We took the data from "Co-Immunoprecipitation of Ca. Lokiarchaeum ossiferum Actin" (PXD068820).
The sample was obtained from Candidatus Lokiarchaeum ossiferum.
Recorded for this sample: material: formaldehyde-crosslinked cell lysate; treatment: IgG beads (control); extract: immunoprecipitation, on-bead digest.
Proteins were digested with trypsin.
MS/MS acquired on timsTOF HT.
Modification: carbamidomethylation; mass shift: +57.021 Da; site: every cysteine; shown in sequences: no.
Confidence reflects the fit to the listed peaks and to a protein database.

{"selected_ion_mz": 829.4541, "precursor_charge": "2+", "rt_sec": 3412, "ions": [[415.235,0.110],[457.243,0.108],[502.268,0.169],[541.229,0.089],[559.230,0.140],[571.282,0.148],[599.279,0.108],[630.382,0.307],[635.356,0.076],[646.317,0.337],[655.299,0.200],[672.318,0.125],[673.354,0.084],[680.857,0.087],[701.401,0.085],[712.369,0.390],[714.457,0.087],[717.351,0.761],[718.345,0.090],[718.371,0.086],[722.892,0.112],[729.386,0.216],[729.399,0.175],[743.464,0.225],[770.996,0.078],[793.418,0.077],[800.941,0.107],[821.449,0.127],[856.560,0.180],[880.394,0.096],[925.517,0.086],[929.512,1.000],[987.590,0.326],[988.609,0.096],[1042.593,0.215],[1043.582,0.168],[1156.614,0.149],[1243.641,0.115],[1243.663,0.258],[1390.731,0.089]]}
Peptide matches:
1) GPLFSNIVLADEINR (confidence 99%)
Mods: none; Mass error: +6.1 ppm; Bonds covered: 8 of 14
Peak identities: b4 = 415.235, b5 = 502.268, b6-NH3 = 599.279, y5 = 646.317, a7 = 701.401, b7-NH3 = 712.369, y6 = 717.351, b7 = 729.399, y14++ = 800.941, y8 = 929.512, y9 = 1042.593, y10 = 1156.614, y11 = 1243.663, y12 = 1390.731